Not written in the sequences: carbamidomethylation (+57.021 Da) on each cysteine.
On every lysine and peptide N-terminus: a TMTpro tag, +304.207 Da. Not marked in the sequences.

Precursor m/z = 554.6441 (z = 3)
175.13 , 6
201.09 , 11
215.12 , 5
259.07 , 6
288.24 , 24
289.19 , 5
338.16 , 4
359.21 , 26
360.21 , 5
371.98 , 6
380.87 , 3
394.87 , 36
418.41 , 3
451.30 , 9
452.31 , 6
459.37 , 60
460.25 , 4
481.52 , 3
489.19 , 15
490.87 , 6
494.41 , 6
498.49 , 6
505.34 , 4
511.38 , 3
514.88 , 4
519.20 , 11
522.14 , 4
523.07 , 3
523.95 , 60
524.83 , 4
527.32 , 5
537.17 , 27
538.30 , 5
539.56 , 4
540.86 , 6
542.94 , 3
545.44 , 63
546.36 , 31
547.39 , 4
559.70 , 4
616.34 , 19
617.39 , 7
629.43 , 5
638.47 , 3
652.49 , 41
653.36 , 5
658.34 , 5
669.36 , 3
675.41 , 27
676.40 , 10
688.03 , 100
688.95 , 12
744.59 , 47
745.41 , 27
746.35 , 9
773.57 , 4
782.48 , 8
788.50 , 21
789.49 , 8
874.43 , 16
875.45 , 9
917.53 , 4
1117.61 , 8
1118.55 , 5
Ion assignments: 175.13 y1, 288.24 y2, 359.21 y3, 545.44 y4, 616.34 y5, 874.43 y7, 494.41 y8^2, 418.41 b1, 675.41 b3, 788.50 b4, 394.87 b4^2, 917.53 b5, 459.37 b5^2, 523.95 b6^2, 1117.61 b7, 652.49 b8^2, 688.03 b9^2, 744.59 b10^2, 527.32 y4-H2O, 658.34 b3-NH3, 514.88 b6-H2O^2, 360.21 y3 iso1, 617.39 y5 iso1, 676.40 b3 iso1, 789.49 b4 iso1, 875.45 y7 iso1, 1118.55 b7 iso1
Rank 1: LQELEEAWALR
Confidence: 0.99
PTMs: only the fixed ones; Chemical formula: C69[13C]7H121N17[15N]2O22; Share of listed intensity explained: 69%; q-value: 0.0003

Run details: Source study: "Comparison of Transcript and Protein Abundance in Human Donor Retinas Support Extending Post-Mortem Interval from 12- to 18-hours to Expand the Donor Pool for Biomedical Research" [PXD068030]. Sample origin: Homo sapiens. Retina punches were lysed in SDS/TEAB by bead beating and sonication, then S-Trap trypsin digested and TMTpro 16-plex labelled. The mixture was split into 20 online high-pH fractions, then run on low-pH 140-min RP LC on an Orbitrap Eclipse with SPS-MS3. Conditions of this sample: material: retina (macular punch inferior to fovea); mixed in multiplex: post-mortem interval 12 h and 18 h, 7 donors; fraction: high pH fraction 26% acetonitrile. The peptides result from digestion with trypsin. Instrument and fragmentation method: Orbitrap Eclipse, CID. Fragment tolerance: 0.5 m/z.